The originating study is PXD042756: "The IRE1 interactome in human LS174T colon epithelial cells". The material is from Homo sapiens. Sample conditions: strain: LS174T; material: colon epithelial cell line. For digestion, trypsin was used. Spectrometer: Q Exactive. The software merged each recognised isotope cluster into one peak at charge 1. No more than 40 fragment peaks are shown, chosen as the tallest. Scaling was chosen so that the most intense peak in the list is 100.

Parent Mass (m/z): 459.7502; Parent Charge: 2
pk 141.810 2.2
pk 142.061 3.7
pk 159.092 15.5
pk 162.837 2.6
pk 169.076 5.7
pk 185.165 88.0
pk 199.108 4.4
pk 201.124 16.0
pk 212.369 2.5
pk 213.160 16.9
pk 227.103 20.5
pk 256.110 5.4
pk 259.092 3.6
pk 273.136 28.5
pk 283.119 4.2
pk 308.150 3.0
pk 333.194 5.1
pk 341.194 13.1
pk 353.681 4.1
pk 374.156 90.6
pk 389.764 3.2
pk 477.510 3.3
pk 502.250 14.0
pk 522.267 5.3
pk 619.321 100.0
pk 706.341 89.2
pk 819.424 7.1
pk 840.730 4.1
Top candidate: VIGFKPEE
Certainty: high
Elemental formula: C43H67N9O13
Theoretical neutral mass: 917.4858 Da
Error: +0.0 ppm
Explained intensity: 60%
Measured neutral mass: 917.486 Da
Specificity: one end was not made by the enzyme
Order taken from the database: G3-F4, P6-E8
Peak assignments: 374.156 -> y3, 706.341 -> y6, 185.165 -> a2, 227.103 -> int. PE, 213.160 -> b2, 502.250 -> y4, 819.424 -> y7, 333.194 -> int. GFK, 199.108 -> int. PE-CO, 259.092 -> y2-H2O